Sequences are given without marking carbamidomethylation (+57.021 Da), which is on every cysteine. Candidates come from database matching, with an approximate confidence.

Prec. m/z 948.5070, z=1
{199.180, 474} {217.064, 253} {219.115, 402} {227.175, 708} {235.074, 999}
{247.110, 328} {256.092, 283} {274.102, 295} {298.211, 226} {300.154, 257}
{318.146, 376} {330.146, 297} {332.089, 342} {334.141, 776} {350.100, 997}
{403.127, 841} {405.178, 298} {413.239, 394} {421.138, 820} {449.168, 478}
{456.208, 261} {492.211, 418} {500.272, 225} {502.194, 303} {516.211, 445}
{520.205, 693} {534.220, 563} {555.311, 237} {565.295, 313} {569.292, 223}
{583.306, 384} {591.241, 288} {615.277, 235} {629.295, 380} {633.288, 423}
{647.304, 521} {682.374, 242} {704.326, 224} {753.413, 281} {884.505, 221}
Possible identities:
1) LLADSM[+15.9949]VAL | almost certain
Monoisotopic mass: 947.4998 Da | Precursor mass error: -0.0 ppm | Bonds covered: 5 of 8 | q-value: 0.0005 | Order taken from the database: V7-L9
Peak identities:
m/z 199.180: a2
m/z 227.175: b2
m/z 256.092: int(ADS-H2O)
m/z 274.102: int(ADS)
m/z 298.211: b3
m/z 300.154: int(LAD)
m/z 318.146: int(M[+15.9949]VA)
m/z 332.089: int(DSM[+15.9949]-H2O)
m/z 334.141: int(SM[+15.9949]V)
m/z 350.100: int(DSM[+15.9949])
m/z 405.178: int(SM[+15.9949]VA)
m/z 413.239: b4
m/z 421.138: int(ADSM[+15.9949])
m/z 449.168: int(DSM[+15.9949]V)
m/z 500.272: b5
m/z 583.306: b6-CH4SO
m/z 629.295: b6-H2O
m/z 633.288: y6-H2O
m/z 647.304: b6
m/z 682.374: b7-CH4SO
m/z 704.326: y7-H2O
m/z 753.413: b8-CH4SO
m/z 884.505: p-CH4SO

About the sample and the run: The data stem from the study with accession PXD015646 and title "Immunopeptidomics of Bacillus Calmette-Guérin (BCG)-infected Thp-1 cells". Sample conditions: organism: Homo sapiens infected with Mycobacterium bovis BCG; strain: THP-1; material: macrophage-like cells (PMA-differentiated); treatment: infection with BCG-GFP; extract: HLA class I-bound peptides (W6/32 immunoprecipitation); fraction: pooled odd HPLC fractions. The peptides under study were measured in the absence of a protease digestion step. Analysis was carried out on Orbitrap Fusion Lumos.